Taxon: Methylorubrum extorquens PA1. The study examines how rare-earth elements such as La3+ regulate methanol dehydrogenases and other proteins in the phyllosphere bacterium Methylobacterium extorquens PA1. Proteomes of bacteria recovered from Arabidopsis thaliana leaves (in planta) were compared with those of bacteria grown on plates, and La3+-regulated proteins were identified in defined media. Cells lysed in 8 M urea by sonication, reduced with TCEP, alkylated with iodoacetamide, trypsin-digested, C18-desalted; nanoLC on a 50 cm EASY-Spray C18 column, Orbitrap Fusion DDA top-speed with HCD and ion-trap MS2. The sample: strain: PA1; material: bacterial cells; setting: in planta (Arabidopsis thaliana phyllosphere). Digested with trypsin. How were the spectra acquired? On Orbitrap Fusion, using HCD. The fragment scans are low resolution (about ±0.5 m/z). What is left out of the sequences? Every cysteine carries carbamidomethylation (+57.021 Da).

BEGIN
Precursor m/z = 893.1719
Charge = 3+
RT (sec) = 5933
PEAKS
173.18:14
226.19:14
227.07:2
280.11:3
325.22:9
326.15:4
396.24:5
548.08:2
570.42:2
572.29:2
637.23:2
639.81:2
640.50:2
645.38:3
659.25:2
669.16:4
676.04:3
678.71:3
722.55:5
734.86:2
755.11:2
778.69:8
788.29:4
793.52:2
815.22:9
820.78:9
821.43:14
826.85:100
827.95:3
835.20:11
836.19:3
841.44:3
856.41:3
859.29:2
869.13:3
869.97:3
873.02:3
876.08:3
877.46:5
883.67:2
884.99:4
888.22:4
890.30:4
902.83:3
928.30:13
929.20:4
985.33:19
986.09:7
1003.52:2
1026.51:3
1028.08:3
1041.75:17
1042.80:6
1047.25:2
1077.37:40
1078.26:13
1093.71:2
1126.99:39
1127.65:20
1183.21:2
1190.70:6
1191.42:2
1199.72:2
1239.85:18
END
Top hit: TVPQVALNWLLSRPTVCNIVIGAR (confidence 0.98)
Monoisotopic mass: 2676.4898 Da
Precursor mass error: +1.5 ppm
Intensity explained: 53%
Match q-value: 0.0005
Observed mass: 2676.494 Da
Residues the ladder does not order: T1-V2, L11-R13, P14-R24
Fragment ions: 1199.72 is y11 | 778.69 is y14²⁺ +LSR | 835.20 is y15²⁺ +L | 928.30 is y16²⁺ +W | 985.33 is y17²⁺ +N | 1041.75 is y18²⁺ +L | 1077.37 is y19²⁺ +A | 1126.99 is y20²⁺ +V | 1190.70 is y21²⁺ +Q | 826.85 is y22³⁺ +P | 280.11 is b3-H2O | 173.18 is a2